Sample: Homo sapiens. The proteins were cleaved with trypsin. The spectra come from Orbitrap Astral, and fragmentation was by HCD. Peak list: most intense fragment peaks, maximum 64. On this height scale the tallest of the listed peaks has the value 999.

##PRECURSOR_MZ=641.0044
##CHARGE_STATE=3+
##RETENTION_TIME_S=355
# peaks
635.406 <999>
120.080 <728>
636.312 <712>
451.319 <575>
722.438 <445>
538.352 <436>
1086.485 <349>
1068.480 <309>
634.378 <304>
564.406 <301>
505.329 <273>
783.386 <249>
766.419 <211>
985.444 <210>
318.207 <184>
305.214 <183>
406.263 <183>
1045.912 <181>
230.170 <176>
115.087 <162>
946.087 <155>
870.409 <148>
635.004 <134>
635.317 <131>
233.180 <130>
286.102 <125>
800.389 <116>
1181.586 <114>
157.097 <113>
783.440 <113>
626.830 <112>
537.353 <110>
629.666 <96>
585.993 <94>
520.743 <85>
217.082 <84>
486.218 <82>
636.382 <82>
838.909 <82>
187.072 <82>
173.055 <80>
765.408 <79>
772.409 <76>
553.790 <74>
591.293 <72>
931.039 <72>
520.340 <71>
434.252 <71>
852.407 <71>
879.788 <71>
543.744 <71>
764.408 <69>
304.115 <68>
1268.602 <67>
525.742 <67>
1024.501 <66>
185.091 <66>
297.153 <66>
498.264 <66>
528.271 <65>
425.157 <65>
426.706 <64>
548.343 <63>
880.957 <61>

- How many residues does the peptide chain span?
  Residues: 12.

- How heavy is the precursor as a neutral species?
  The m/z less the proton mass (1.00728), all multiplied by 3, is 1919.991 Da.

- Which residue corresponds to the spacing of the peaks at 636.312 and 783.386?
  Measured gap 147.074 versus residue mass 147.068: a match to phenylalanine (F).

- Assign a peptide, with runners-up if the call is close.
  {"[+304.2071]-ESDFSDTLSPSK[+304.2071]": 0.99}

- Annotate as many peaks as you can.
  451.319 [y1], 538.352 [y2], 635.406 [y3], 318.207 [y3++], 722.438 [y4], 434.252 [b1], 636.312 [b3], 783.386 [b4], 870.409 [b5], 985.444 [b6], 1086.485 [b7], 520.340 [y2-H2O], 852.407 [b5-H2O], 1068.480 [b7-H2O], 1268.602 [b9-H2O], 406.263 [a1], 635.004 [precursor-H2O+++], 157.097 [internal SP-CO], 185.091 [internal SP], 217.082 [internal DT], 286.102 [internal SDT-H2O], 304.115 [internal SDT], 120.080 [F immonium], 305.214 [intact tag]

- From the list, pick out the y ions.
  y1, y2, y3 and y4.

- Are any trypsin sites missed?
  Missed cleavages: none.

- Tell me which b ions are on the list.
  b1, b3, b4, b5, b6 and b7.

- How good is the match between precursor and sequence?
  Since the calculated m/z is 641.0064, the error works out to -3.1 ppm.